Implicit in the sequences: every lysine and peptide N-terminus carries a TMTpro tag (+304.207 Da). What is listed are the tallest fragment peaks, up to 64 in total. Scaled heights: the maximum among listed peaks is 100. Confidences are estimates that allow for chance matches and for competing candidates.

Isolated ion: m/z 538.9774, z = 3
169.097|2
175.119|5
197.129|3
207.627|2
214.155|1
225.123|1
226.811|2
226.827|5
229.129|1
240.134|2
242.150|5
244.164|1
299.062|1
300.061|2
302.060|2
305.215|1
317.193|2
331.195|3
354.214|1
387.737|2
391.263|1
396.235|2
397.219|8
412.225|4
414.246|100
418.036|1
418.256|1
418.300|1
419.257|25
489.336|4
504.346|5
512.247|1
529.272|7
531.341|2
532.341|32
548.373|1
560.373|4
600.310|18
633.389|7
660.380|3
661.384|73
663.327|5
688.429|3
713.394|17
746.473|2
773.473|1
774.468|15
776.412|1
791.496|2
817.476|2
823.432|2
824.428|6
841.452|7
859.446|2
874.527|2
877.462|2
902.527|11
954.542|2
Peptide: NLELQLADPAAR
Estimated confidence: 0.99
Modifications: only the fixed ones | Formula: C64[13C]7H120N18[15N]2O22 | Cleavages seen: 10 of 11 | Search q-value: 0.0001 | Precursor neutral mass: 1613.910 Da | Order taken from the database: none
Interpreted peaks: y1+ = 175.119, y3+ = 317.193, y4+ = 414.246, y4++ = 207.627, y5+ = 529.272, y6+ = 600.310, y7+ = 713.394, y8+ = 841.452, y9+ = 954.542, b1+ = 419.257, b2+ = 532.341, b3+ = 661.384, b4+ = 774.468, b5+ = 902.527, y2-NH3+ = 229.129, y4-H2O+ = 396.235, y4-NH3+ = 397.219, y5-NH3+ = 512.247, y8-NH3+ = 824.428, y8-H2O++ = 412.225, a1+ = 391.263, a2+ = 504.346, a3+ = 633.389, a4+ = 746.473, a5+ = 874.527, internal-PA = 169.097, internal-LQ-CO = 214.155, internal-PAA = 240.134, internal-LQ = 242.150, cleaved tag = 305.215

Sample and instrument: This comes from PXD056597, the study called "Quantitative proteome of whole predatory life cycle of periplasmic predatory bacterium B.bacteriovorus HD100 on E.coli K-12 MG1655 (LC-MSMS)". Species of origin: Bdellovibrio bacteriovorus HD100. The sample: strain: HD100 and K-12 MG1655; material: cell pellet; genotype: wild type; medium: Ca/HEPES buffer. Digestion was done with trypsin. Data acquired on Orbitrap Fusion Lumos.